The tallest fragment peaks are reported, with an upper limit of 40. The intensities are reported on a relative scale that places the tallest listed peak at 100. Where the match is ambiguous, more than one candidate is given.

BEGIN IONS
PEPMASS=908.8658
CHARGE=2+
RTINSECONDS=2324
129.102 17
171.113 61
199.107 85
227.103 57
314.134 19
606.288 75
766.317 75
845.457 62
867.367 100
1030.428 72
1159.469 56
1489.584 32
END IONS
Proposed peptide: TPESNEEYTC[+57.0215]GNSGGSK
Assignment confidence: fairly confident
PTMs: carbamidomethylation on C10
Chemical formula: C71H109N21O33S
Precursor mass error: -2.6 ppm
Intensity explained: 91%
Bonds covered: 7 of 16
From protein: Acid beta-fructofuranosidase (LOC100799487, I1MUX8)
Residues: 487-503
Residues the ladder does not order: T1-P2, S4-E6, G11-K17
Annotation: y1-18 (129.102), a2 (171.113), b2 (199.107), internal PE (227.103), internal PES (314.134), y7 (606.288), y8 (766.317), y9 (867.367), y10 (1030.428), y11 (1159.469), y14 (1489.584)

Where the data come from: Sample organism: Glycine max. Sample details: material: leaf; setting: growth chamber, vermiculite; time: 28 days after planting. Digestion was done with trypsin. Spectrometer: Q Exactive HF.